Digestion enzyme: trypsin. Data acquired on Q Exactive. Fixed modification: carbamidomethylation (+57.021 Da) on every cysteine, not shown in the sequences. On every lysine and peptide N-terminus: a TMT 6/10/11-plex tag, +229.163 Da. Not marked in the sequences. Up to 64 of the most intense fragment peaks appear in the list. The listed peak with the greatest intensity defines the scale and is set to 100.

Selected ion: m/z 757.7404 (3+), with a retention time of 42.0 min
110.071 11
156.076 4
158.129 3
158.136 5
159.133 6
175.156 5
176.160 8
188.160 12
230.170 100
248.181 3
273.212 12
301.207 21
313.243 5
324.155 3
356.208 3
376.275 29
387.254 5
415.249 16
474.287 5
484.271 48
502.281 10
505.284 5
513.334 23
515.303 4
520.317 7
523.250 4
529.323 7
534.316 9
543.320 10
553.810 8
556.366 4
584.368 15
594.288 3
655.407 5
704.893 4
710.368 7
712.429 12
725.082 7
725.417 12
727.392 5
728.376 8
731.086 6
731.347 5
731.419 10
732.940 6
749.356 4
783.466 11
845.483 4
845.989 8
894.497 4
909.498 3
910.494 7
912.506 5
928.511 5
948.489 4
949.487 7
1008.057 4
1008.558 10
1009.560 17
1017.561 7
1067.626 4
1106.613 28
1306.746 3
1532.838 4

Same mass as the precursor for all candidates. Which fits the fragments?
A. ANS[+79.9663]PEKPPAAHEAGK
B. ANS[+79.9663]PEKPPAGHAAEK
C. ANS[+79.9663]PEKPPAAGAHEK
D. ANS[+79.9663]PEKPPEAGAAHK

D, peptide ANS[+79.9663]PEKPPEAGAAHK. Matched fragment ions of the b and y series: 10 for A, 10 for B, 10 for C and 14 for D.

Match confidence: 0.99
Peak labels:
- immonium H, 110.071
- tag ion, 230.170
- a1, 273.212
- b1, 301.207
- internal PPE, 324.155
- y1, 376.275
- a2, 387.254
- b2, 415.249
- b3-H3PO4, 484.271
- y8^2, 505.284
- y2, 513.334
- internal PPEAGA, 523.250
- b6-H3PO4^2, 534.316
- y9^2, 553.810
- y3, 584.368
- y4, 655.407
- b5-H3PO4, 710.368
- y5, 712.429
- parent-H3PO4^3, 725.082
- parent-H3PO4^3 iso1, 725.417
- y6, 783.466
- y12^2, 845.483
- y12^2 iso1, 845.989
- y7-H2O, 894.497
- y7, 912.506
- y8, 1009.560
- b6-H3PO4, 1067.626
- y9, 1106.613